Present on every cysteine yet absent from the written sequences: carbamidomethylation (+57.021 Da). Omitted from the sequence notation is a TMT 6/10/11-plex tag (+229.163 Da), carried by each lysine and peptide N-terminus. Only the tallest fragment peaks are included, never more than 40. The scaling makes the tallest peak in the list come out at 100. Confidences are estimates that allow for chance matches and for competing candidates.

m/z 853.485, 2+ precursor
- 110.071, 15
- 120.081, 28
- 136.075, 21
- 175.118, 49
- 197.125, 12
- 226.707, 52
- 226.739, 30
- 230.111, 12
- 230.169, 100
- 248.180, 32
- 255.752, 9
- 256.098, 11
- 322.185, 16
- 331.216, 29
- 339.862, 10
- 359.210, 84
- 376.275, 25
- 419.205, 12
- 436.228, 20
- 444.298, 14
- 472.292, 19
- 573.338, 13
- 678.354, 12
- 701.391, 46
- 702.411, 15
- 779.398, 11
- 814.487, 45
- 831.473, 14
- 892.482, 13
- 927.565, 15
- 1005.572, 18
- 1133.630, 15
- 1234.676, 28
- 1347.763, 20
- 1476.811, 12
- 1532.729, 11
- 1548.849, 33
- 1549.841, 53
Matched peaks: 175.118 y1; 322.185 y2; 436.228 y3; 678.354 y5; 779.398 y6; 892.482 y7; 1005.572 y8; 1133.630 y9; 1234.676 y10; 1347.763 y11; 359.210 b1; 472.292 b2; 573.338 b3; 701.391 b4; 814.487 b5; 927.565 b6; 419.205 y3-NH3; 331.216 a1; 444.298 a2; 230.111 internal-TQ; 120.081 imm F; 230.169 tag ion
First choice: EITQLLTLENFR (firm, 99%)
Modifications: only the fixed ones
Elemental formula: C74[13C]4H129N18[15N]O23
Monoisotopic mass: 1704.9613 Da
Bonds covered: 10 of 11
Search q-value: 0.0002

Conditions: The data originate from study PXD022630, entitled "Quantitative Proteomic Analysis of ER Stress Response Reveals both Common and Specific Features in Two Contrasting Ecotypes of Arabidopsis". The origin of the sample is Arabidopsis thaliana. Sample conditions: material: whole seedlings. The enzyme used for digestion was trypsin. Acquired on Q Exactive with HCD.